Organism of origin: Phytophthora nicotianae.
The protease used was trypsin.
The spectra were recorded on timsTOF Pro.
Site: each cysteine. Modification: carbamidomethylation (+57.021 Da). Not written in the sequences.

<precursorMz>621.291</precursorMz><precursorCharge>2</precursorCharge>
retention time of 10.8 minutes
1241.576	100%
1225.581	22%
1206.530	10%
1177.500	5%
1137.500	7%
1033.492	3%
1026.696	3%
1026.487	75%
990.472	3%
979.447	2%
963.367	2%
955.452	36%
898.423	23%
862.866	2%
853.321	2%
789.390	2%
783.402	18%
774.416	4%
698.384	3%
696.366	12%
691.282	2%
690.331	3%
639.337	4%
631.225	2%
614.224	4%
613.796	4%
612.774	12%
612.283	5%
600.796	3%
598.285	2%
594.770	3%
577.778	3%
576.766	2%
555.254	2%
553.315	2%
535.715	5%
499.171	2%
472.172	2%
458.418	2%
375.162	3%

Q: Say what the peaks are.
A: y5 (639.337), y6 (696.366), y7 (783.402), y8 (898.423), y9 (955.452), y10 (1026.487), y11²⁺ (577.778), b9 (853.321), y11-NH3 (1137.500), parent-H2O²⁺ (612.283), parent-NH3²⁺ (612.774), parent (1241.576)

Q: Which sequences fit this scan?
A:
* SQAGDSGSYTLR (prob. 99%)

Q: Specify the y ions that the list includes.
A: y5, y6, y7, y8, y9, y10 and y11.

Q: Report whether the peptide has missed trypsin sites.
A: Count: 0.

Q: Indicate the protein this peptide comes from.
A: Peptidase S74 domain-containing protein (L914_09304, W2NDE0), residues 1767 to 1778; the same sequence is also encoded elsewhere (other genes: 3).